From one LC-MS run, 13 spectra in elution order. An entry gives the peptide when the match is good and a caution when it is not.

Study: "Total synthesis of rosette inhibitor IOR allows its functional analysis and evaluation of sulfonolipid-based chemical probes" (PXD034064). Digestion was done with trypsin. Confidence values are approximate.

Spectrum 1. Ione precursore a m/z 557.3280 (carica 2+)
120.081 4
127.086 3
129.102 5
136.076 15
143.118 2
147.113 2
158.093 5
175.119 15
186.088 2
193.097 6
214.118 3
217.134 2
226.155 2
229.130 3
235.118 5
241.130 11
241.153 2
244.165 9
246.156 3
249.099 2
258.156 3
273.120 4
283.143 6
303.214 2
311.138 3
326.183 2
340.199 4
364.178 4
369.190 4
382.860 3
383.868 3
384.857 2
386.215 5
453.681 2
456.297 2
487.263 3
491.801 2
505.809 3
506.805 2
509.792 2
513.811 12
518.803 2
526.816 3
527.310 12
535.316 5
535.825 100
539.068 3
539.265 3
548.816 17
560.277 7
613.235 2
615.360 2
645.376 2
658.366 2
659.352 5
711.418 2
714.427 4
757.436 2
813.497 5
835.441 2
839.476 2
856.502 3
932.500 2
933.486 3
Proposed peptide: TRVVK[Carbamyl]TPGGR
Est. probability: 90%
Chemical formula: C46H84N18O14; Explained intensity: 23%; Cleavages seen: 7 of 9; Order not shown by the fragments: P7-G9
Annotation:
- y1, 175.119
- y4, 386.215
- y5, 487.263
- y6, 658.366
- y7, 757.436
- y8, 856.502
- y9(2+), 506.805
- b2, 258.156
- b4, 456.297
- y1-NH3, 158.093
- y4-NH3, 369.190
- y8-NH3, 839.476
- b2-NH3, 241.130
- b3-NH3, 340.199
- b6-NH3, 711.418
- prec-NH3(2+), 548.816

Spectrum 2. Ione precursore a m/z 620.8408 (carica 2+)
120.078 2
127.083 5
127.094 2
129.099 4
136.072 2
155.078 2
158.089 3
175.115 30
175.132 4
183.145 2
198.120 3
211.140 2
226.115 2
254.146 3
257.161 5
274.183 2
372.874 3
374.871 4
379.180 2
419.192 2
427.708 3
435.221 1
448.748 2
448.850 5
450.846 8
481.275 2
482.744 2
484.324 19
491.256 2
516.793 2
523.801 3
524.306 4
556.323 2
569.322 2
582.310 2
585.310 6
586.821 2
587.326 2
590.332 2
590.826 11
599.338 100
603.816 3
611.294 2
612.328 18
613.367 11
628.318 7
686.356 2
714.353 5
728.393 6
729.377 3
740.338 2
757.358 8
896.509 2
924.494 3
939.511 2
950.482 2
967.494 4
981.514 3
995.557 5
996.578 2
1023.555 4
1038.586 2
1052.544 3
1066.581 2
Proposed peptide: K[Carbamyl]ANRDEPLVR
Est. probability: 75%
Other contenders: [Carbamyl]-KANRDEPLVR [15%]
The fragments leave the site open.
Annotation, assuming the first:
- y2, 274.183
- y4, 484.324
- y5, 613.367
- y6, 728.393
- b5, 628.318
- b6, 757.358
- b6(2+), 379.180
- b7(2+), 427.708
- b8, 967.494
- y2-NH3, 257.161
- y8-NH3, 981.514
- y8-NH3(2+), 491.256
- y9-NH3, 1052.544
- b2-NH3, 226.115
- b5-NH3, 611.294
- b6-NH3, 740.338
- b7-NH3(2+), 419.192
- b8-NH3, 950.482
- prec-NH3(2+), 612.328

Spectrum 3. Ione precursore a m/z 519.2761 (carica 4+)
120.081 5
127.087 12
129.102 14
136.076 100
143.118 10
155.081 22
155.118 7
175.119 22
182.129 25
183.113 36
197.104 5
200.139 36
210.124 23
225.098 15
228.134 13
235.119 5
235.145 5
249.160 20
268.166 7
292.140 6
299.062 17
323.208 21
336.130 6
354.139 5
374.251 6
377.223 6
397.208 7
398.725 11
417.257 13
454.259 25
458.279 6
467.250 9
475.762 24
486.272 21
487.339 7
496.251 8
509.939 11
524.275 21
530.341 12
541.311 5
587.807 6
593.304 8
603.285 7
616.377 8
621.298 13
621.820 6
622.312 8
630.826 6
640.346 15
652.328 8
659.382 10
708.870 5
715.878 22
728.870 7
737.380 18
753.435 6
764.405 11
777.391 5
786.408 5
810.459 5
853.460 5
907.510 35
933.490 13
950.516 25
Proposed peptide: QVIYPGLESHPGHEIAK[Carbamyl]R
Est. probability: 85%
Chemical formula: C92H144N28O27; Explained intensity: 63%; Cleavages seen: 13 of 17; Order not shown by the fragments: Q1-V2, I3-Y4, S9-H10, A16-K17
Annotation:
- y1, 175.119
- y3, 417.257
- y4, 530.341
- y5, 659.382
- y6(2+), 398.725
- y7, 853.460
- y8, 950.516
- y8(2+), 475.762
- y10(2+), 587.807
- y11(2+), 652.328
- y12(2+), 708.870
- y13(2+), 737.380
- y14(3+), 524.275
- b2, 228.134
- y8-NH3, 933.490
- y8-NH3(2+), 467.250
- y13-NH3(2+), 728.870
- y14-NH3(2+), 777.391
- b2-H2O, 210.124
- b3-H2O, 323.208
- b4-H2O, 486.272
- b6-H2O, 640.346
- b7-H2O, 753.435
- b12-H2O(2+), 630.826
- a2, 200.139
- internal-PG-CO, 127.087
- internal-PG, 155.081
- internal-SH-CO, 197.104
- internal-SH, 225.098
- internal-HP, 235.119
- internal-PGL, 268.166
- internal-HPG, 292.140
- internal-ESH-H2O, 336.130
- internal-ESH, 354.139
- internal-PGLE, 397.208
- internal-PGLESH, 621.298
- Imm-Y, 136.076

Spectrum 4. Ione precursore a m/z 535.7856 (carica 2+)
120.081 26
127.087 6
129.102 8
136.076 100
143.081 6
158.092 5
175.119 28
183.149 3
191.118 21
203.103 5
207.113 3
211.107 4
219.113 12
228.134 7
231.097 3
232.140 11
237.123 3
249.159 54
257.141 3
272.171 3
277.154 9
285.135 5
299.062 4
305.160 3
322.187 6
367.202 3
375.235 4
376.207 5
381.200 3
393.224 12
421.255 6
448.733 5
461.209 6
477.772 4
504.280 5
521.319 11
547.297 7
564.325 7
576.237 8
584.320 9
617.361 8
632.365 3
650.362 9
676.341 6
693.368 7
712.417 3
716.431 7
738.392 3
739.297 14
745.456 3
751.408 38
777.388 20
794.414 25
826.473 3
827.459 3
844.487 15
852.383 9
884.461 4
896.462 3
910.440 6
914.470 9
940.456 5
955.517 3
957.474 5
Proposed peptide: LYTEK[Carbamyl]AFR
Est. probability: 90%
Chemical formula: C49H75N13O14; Explained intensity: 58%; Cleavages seen: 7 of 7; Order not shown by the fragments: none
Annotation:
- y1, 175.119
- y2, 322.187
- y3, 393.224
- y4, 564.325
- y5, 693.368
- y6, 794.414
- y7, 957.474
- b2, 277.154
- b7(2+), 448.733
- y1-NH3, 158.092
- y2-NH3, 305.160
- y4-NH3, 547.297
- y5-NH3, 676.341
- y6-NH3, 777.388
- y7-NH3, 940.456
- a2, 249.159
- internal-AF-CO, 191.118
- internal-TE-CO, 203.103
- internal-AF, 219.113
- internal-TE, 231.097
- Imm-F, 120.081
- Imm-Y, 136.076

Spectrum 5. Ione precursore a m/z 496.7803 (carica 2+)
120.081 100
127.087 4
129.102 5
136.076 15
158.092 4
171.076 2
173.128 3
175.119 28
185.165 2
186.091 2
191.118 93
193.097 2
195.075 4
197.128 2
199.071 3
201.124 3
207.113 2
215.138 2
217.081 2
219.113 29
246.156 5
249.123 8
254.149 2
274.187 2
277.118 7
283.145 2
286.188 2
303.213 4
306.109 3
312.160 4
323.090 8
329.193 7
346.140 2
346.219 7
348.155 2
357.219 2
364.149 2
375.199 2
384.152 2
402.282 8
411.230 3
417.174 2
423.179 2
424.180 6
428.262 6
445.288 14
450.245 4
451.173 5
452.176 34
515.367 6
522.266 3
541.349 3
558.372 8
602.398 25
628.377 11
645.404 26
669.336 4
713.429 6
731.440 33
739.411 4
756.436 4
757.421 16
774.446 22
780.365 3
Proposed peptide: AFESLVK[Carbamyl]R
Est. probability: 90%
Chemical formula: C44H73N13O13; Explained intensity: 65%; Cleavages seen: 6 of 7; Order not shown by the fragments: A1-F2
Annotation:
- y1, 175.119
- y2, 346.219
- y3, 445.288
- y4, 558.372
- y5, 645.404
- y6, 774.446
- b2, 219.113
- b3, 348.155
- y1-NH3, 158.092
- y2-NH3, 329.193
- y3-NH3, 428.262
- y4-NH3, 541.349
- y5-NH3, 628.377
- y6-H2O, 756.436
- y6-NH3, 757.421
- b4-H2O, 417.174
- a2, 191.118
- internal-SL-CO, 173.128
- internal-ES-H2O, 199.071
- internal-SL, 201.124
- internal-ES, 217.081
- internal-FE-CO, 249.123
- internal-FE, 277.118
- internal-FES-H2O, 346.140
- internal-FES, 364.149
- Imm-F, 120.081

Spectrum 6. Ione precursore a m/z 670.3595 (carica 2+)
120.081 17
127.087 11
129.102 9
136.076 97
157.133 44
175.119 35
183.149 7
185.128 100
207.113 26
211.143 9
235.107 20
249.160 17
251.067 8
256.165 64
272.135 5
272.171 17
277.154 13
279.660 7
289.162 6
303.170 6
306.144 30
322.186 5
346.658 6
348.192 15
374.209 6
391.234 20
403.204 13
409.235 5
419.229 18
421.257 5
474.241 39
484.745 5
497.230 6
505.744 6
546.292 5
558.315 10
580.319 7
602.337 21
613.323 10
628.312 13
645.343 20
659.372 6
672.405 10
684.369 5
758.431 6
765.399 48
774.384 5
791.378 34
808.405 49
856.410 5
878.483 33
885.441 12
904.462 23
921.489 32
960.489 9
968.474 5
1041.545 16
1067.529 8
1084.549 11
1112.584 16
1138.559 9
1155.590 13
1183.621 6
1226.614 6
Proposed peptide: IAAYLYK[Carbamyl]ANNR
Est. probability: 90%
Chemical formula: C60H94N18O17; Explained intensity: 67%; Cleavages seen: 9 of 10; Order not shown by the fragments: I1-A2
Annotation:
- y1, 175.119
- y2, 289.162
- y3, 403.204
- y4, 474.241
- y5, 645.343
- y6, 808.405
- y7, 921.489
- y8, 1084.549
- y9, 1155.590
- b2, 185.128
- b3, 256.165
- b4, 419.229
- y2-NH3, 272.135
- y5-NH3, 628.312
- y6-NH3, 791.378
- y7-NH3, 904.462
- y8-NH3, 1067.529
- y9-NH3, 1138.559
- a2, 157.133
- a4, 391.234
- internal-AY-CO, 207.113
- internal-AY, 235.107
- internal-YL-CO, 249.160
- internal-YL, 277.154
- internal-AAY, 306.144
- internal-AYL, 348.192
- Imm-Y, 136.076

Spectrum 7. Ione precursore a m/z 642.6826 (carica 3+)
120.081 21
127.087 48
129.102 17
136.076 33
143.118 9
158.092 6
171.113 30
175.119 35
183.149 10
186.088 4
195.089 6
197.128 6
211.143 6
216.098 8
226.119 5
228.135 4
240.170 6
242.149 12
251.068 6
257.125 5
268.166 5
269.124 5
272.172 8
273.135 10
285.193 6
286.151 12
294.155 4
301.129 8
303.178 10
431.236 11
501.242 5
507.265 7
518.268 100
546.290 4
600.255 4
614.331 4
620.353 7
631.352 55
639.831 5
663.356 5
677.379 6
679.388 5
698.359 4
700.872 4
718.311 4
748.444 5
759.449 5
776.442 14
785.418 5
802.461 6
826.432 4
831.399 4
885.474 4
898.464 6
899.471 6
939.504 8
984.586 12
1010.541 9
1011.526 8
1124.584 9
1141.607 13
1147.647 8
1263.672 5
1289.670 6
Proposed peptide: LGAAGLHGVYANK[Carbamyl]ISQQR
Est. probability: 90%
Chemical formula: C83H136N28O25; Explained intensity: 61%; Cleavages seen: 13 of 17; Order not shown by the fragments: L1-G2, A4-H7
Annotation:
- y1, 175.119
- y2, 303.178
- y3, 431.236
- y4, 518.268
- y5, 631.352
- b2, 171.113
- b3, 242.149
- b7, 620.353
- b8, 677.379
- b9, 776.442
- b10, 939.504
- b11, 1010.541
- b12, 1124.584
- y1-NH3, 158.092
- y2-NH3, 286.151
- y4-NH3, 501.242
- y5-NH3, 614.331
- y7-NH3, 899.471
- y11-NH3, 1289.670
- y17-NH3(2+), 898.464
- b13-NH3(2+), 639.831
- a2, 143.118
- a9, 748.444
- internal-AN, 186.088
- internal-HG, 195.089
- internal-SQ, 216.098
- internal-QQ, 257.125
- internal-K[Carbamyl]I, 285.193
- internal-HGV, 294.155
- Imm-Y, 136.076

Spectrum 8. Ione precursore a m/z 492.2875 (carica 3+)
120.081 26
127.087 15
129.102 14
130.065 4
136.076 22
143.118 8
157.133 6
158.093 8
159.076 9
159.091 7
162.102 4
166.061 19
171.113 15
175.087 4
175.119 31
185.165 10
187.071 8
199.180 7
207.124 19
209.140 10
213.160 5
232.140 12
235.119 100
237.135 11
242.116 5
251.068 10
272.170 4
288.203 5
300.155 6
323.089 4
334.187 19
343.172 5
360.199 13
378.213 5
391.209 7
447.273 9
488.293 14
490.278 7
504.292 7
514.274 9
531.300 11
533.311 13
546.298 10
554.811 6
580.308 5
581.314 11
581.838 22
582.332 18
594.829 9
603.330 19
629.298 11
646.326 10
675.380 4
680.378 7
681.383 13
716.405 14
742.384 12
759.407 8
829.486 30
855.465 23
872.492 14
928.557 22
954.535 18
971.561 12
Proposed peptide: LGVPHVLLDK[Carbamyl]QGR
Est. probability: 90%
Chemical formula: C65H111N21O18; Explained intensity: 37%; Cleavages seen: 11 of 12; Order not shown by the fragments: V3-P4
Annotation:
- y1, 175.119
- y2, 232.140
- y3, 360.199
- y4, 531.300
- y5, 646.326
- y6, 759.407
- y7, 872.492
- y8, 971.561
- y9(2+), 554.811
- y12(2+), 681.383
- b2, 171.113
- b5, 504.292
- y1-NH3, 158.093
- y3-NH3, 343.172
- y4-NH3, 514.274
- y5-NH3, 629.298
- y6-NH3, 742.384
- y7-NH3, 855.465
- y8-NH3, 954.535
- y9-NH3(2+), 546.298
- y10-NH3(2+), 594.829
- a2, 143.118
- internal-VPH, 334.187
- internal-GVPH, 391.209
- internal-PHVL, 447.273
- internal-PHVLLD, 675.380

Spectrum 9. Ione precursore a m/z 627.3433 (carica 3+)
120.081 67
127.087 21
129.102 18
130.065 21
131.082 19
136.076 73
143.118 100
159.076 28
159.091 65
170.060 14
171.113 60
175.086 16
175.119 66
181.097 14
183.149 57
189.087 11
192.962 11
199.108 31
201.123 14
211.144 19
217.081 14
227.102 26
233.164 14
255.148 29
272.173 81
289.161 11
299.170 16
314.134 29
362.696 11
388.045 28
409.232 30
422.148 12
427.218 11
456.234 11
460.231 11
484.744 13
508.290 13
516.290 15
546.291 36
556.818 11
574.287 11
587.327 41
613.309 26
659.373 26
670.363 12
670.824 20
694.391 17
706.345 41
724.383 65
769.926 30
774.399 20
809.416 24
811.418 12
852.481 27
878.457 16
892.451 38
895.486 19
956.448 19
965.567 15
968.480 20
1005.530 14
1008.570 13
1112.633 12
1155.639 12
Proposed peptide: GLQPESLFIK[Carbamyl]HAQVNR
Est. probability: 80%
Annotation:
- y1, 175.119
- y2, 289.161
- y4, 516.290
- y5, 587.327
- y6, 724.383
- y6(2+), 362.696
- y7, 895.486
- y8, 1008.570
- y9, 1155.639
- b2, 171.113
- b3, 299.170
- y7-NH3, 878.457
- a2, 143.118
- internal-PES, 314.134
- internal-PESL, 427.218
- internal-PESLF, 574.287
- Imm-F, 120.081

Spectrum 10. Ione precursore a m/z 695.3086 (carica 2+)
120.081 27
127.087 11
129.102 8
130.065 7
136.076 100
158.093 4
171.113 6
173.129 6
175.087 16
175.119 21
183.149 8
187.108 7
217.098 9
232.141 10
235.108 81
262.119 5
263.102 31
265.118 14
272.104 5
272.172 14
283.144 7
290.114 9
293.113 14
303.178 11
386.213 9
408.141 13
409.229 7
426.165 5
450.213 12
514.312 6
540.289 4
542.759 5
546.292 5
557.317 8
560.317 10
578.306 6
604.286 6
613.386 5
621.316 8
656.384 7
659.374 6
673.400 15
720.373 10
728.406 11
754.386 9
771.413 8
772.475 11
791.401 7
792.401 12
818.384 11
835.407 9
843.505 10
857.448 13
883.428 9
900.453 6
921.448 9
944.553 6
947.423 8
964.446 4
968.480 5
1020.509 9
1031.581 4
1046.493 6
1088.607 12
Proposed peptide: DFYEDVK[Carbamyl]M[Oxidation]AGR
Est. probability: 90%
Chemical formula: C59H88N16O21S; Explained intensity: 56%; Cleavages seen: 8 of 10; Order not shown by the fragments: D1-F2, D5-V6
Annotation:
- y1, 175.119
- y2, 232.141
- y3, 303.178
- y4, 450.213
- y5, 621.316
- y7, 835.407
- y8, 964.446
- b2, 263.102
- b3, 426.165
- y1-NH3, 158.093
- y4-CH4SO, 386.213
- y5-CH4SO, 557.317
- y5-NH3, 604.286
- y6-CH4SO, 656.384
- y7-CH4SO, 771.413
- y7-NH3, 818.384
- y8-CH4SO, 900.453
- y8-NH3, 947.423
- a2, 235.108
- internal-YE-CO, 265.118
- internal-YE, 293.113
- internal-YED, 408.141
- Imm-F, 120.081
- Imm-Y, 136.076

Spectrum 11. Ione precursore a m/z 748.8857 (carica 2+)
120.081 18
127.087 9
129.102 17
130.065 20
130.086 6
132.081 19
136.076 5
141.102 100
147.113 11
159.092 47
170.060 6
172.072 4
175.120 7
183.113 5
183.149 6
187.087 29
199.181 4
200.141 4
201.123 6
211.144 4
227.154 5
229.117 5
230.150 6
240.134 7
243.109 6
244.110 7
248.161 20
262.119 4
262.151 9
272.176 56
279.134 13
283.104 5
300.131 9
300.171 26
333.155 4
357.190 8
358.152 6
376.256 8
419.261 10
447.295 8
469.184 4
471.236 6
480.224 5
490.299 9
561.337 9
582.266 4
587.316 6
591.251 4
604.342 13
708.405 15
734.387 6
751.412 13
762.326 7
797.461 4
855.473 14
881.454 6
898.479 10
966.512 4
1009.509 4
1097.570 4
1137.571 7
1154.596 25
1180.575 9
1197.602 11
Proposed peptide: LWGNQFFNAK[Carbamyl]TK
Est. probability: 85%
Chemical formula: C70H101N19O18; Explained intensity: 49%; Cleavages seen: 10 of 11; Order not shown by the fragments: L1-W2
Annotation:
- y1, 147.113
- y2, 248.161
- y3, 419.261
- y4, 490.299
- y5, 604.342
- y6, 751.412
- y7, 898.479
- y10, 1197.602
- b2, 300.171
- b3, 357.190
- b4, 471.236
- y1-H2O, 129.102
- y1-NH3, 130.086
- y2-H2O, 230.150
- y5-NH3, 587.316
- y6-NH3, 734.387
- y7-NH3, 881.454
- y8-NH3, 1009.509
- y10-NH3, 1180.575
- b5-NH3, 582.266
- a2, 272.176
- internal-GN, 172.072
- internal-NQ, 243.109
- internal-WG, 244.110
- internal-FN, 262.119
- internal-GNQ, 300.131
- internal-FNA, 333.155
- internal-WGN, 358.152
- internal-FFNA, 480.224
- Imm-F, 120.081
- Imm-W, 159.092

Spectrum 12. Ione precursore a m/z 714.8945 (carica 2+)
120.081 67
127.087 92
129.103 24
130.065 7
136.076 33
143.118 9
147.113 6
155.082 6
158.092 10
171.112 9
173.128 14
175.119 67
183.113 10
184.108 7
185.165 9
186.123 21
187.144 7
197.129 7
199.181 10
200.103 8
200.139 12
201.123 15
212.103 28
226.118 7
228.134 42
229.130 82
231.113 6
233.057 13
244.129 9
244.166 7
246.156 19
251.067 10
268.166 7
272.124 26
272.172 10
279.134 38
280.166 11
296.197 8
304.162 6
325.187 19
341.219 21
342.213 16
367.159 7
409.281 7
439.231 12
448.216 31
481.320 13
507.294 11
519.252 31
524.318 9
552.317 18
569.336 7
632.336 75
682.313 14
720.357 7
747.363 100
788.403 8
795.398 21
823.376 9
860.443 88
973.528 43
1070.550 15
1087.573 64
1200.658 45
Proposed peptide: GK[Carbamyl]LNLIDLAGSER
Est. probability: 75%
Other contenders: [Carbamyl]-GKLNLIDLAGSER [15%]
The fragments leave the site open.
Annotation, assuming the first:
- y1, 175.119
- y2, 304.162
- y4, 448.216
- y5, 519.252
- y6, 632.336
- y7, 747.363
- y8, 860.443
- y9, 973.528
- y10, 1087.573
- y11, 1200.658
- b2, 229.130
- b3, 342.213
- b5, 569.336
- y1-NH3, 158.092
- y10-NH3, 1070.550
- b2-NH3, 212.103
- b3-NH3, 325.187
- b4-NH3, 439.231
- b5-NH3, 552.317
- internal-LN-CO, 200.139
- internal-LN, 228.134
- internal-LNL, 341.219

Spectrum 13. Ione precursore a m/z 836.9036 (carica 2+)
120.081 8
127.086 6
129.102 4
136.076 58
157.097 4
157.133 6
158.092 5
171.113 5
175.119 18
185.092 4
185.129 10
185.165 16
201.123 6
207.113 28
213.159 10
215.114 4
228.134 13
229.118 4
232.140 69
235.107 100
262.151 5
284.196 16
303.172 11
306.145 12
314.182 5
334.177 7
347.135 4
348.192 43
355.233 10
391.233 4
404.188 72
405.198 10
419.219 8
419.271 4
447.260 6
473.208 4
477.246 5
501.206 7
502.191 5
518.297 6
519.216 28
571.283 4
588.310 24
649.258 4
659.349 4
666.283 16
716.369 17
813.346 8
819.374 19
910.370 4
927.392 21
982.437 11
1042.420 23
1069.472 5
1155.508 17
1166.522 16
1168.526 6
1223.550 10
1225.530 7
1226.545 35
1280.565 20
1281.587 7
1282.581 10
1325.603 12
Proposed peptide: YALVAIDNFFN[Deamidated]GDGR
Est. probability: 99%
Chemical formula: C76H109N19O24; Explained intensity: 72%; Cleavages seen: 12 of 14; Order not shown by the fragments: Y1-A2, G12-D13
Annotation:
- y1, 175.119
- y2, 232.140
- y4, 404.188
- y5, 519.216
- y6, 666.283
- y7, 813.346
- y8, 927.392
- y9, 1042.420
- y10, 1155.508
- y11, 1226.545
- y12, 1325.603
- b2, 235.107
- b3, 348.192
- b4, 447.260
- b5, 518.297
- y1-NH3, 158.092
- y2-NH3, 215.114
- y5-H2O, 501.206
- y5-NH3, 502.191
- y6-NH3, 649.258
- y8-NH3, 910.370
- a2, 207.113
- internal-AL-CO, 157.133
- internal-VA, 171.113
- internal-AL, 185.129
- internal-LV-CO, 185.165
- internal-ID-CO, 201.123
- internal-LV, 213.159
- internal-ID, 229.118
- internal-ALV, 284.196
- internal-ALVA, 355.233
- Imm-F, 120.081
- Imm-Y, 136.076